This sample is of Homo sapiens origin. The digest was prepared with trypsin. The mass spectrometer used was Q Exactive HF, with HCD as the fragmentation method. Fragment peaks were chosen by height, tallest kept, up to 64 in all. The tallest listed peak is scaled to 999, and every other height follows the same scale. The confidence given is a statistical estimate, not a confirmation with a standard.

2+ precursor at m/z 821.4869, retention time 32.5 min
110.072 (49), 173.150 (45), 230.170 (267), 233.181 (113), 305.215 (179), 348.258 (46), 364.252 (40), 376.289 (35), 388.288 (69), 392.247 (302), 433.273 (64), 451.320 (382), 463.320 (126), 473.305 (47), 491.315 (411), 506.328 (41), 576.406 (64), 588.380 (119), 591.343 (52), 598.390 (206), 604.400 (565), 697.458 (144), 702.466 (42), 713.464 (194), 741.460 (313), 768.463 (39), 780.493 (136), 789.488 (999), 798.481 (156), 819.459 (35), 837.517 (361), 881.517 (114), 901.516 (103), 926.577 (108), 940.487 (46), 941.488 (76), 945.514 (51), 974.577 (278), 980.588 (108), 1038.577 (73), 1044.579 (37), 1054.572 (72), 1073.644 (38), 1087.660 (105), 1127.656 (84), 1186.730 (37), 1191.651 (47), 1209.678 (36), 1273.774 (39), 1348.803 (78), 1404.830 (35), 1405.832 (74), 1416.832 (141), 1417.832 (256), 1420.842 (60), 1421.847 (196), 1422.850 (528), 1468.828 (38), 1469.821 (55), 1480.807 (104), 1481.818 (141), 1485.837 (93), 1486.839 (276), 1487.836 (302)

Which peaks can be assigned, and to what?
110.072: H immonium | 305.215: tag ion | 364.252: a1 | 392.247: b1 | 451.320: y1 | 463.320: a2 | 473.305: b2-H2O | 491.315: b2 | 576.406: a3 | 598.390: y2 | 604.400: b3 | 697.458: y3 | 713.464: a4 | 741.460: b4 | 780.493: y4-CH4SO | 789.488: p-CH4SO++ | 798.481: b5 | 837.517: y5-CH4SO | 881.517: b6-CH4SO | 901.516: y5 | 945.514: b6 | 974.577: y6-CH4SO | 980.588: b7-CH4SO | 1038.577: y6 | 1044.579: b7 | 1087.660: y7-CH4SO | 1127.656: b8-CH4SO | 1186.730: y8-CH4SO | 1191.651: b8

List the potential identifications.
  [TMTpro]-SVLHGM[Oxidation]VFK[TMTpro] [high, 99%]

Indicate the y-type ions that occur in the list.
y1, y2, y3, y5 and y6.

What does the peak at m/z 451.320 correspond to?
That peak, m/z 451.320, is y1: the last residue (K), charge 1+.

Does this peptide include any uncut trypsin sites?
No site was missed.